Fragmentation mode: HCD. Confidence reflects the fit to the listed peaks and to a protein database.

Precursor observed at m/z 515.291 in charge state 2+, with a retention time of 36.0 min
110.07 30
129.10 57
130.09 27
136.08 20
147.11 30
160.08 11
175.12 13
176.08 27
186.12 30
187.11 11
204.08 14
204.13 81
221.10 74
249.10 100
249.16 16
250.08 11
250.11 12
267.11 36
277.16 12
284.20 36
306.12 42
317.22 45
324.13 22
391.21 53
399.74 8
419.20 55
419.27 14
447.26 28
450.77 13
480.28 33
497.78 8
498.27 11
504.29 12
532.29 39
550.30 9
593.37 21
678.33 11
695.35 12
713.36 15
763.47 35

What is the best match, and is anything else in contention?
EHGIIYIGK, near certain

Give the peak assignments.
- 249.10: b(2)-H2O+
- 204.13: y(2)+
- 129.10: y(1)-H2O+
- 419.20: b(4)-H2O+
- 317.22: y(3)+
- 306.12: b(3)-H2O+
- 532.29: b(5)-H2O+
- 284.20: internal GII
- 267.11: b(2)+
- 763.47: y(7)+
- 480.28: y(4)+
- 147.11: y(1)+
- 110.07: immonium H
- 186.12: y(2)-H2O+
- 447.26: internal GIIY
- 130.09: y(1)-NH3+
- 324.13: b(3)+
- 593.37: y(5)+
- 136.08: immonium Y
- 249.16: internal IY-CO
- 713.36: b(6)+
- 450.77: y(8)++
- 695.35: b(6)-H2O+
- 277.16: internal IY
- 187.11: y(2)-NH3+
- 550.30: b(5)+

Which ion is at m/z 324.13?
It is b(3)+ at m/z 324.13: the first 3 residues (EHG), charge 1+.